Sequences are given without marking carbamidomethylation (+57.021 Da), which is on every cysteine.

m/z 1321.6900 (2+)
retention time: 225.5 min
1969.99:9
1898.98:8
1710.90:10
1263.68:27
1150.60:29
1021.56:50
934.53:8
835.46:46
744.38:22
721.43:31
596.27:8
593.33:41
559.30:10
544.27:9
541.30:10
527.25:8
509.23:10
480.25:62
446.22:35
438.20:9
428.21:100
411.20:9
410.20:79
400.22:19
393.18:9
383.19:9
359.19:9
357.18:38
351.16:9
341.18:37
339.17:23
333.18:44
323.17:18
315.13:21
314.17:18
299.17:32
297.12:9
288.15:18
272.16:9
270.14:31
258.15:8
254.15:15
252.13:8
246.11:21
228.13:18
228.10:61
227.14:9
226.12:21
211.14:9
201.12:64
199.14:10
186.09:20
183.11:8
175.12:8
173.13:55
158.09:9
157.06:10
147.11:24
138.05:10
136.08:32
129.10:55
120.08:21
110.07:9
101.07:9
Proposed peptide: SLSSAINASTGNYLLESVNKLFGEK
Assignment confidence: high, 99%
Close rivals: n/a
Mods: none
Chemical formula: C116H188N30O40
Calculated mass: 2641.3599 Da
Backbone bonds with an ion: 17 of 24
Source protein: Plasminogen activator inhibitor 2 (SERPINB2, P05120)
Protein's organism: Homo sapiens
Matched peaks:
1969.99:9 y_18
1898.98:8 y_17
1710.90:10 y_15
1263.68:27 y_11
1150.60:29 y_10
1021.56:50 y_9
934.53:8 y_8
835.46:46 y_7
744.38:22 b_8
721.43:31 y_6
596.27:8 n/a
593.33:41 y_5
559.30:10 b_6
544.27:9 n/a
541.30:10 b_6-H2O
527.25:8 n/a
509.23:10 n/a
480.25:62 y_4
446.22:35 b_5
438.20:9 n/a
428.21:100 b_5-H2O
411.20:9 n/a
410.20:79 n/a
400.22:19 n/a
393.18:9 n/a
383.19:9 n/a
359.19:9 internal-LSSA
357.18:38 b_4-H2O
351.16:9 n/a
341.18:37 n/a
339.17:23 n/a
333.18:44 y_3
323.17:18 n/a
315.13:21 n/a
314.17:18 n/a
299.17:32 internal-AIN
297.12:9 n/a
288.15:18 b_3
272.16:9 internal-SAI
270.14:31 b_3-H2O
258.15:8 y_2-H2O
254.15:15 internal-SAI-H2O
252.13:8 n/a
246.11:21 internal-SSA
228.13:18 internal-IN
228.10:61 internal-SSA-H2O
227.14:9 n/a
226.12:21 n/a
211.14:9 n/a
201.12:64 b_2
199.14:10 n/a
186.09:20 internal-NA
183.11:8 b_2-H2O
175.12:8 n/a
173.13:55 a_2
158.09:9 internal-NA-CO
157.06:10 n/a
147.11:24 y_1
138.05:10 n/a
136.08:32 immonium Y
129.10:55 y_1-H2O
120.08:21 immonium F
110.07:9 n/a
101.07:9 n/a

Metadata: Species: Homo sapiens. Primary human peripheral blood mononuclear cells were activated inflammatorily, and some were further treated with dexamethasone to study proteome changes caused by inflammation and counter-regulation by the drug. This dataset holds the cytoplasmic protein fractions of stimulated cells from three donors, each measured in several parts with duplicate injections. Sample conditions: material: peripheral blood mononuclear cells; treatment: inflammatory stimulation; extract: cytoplasmic protein fraction; method: Q Exactive, shotgun LC-MS/MS. Enzyme used for proteolysis: trypsin. Acquired with HCD fragmentation.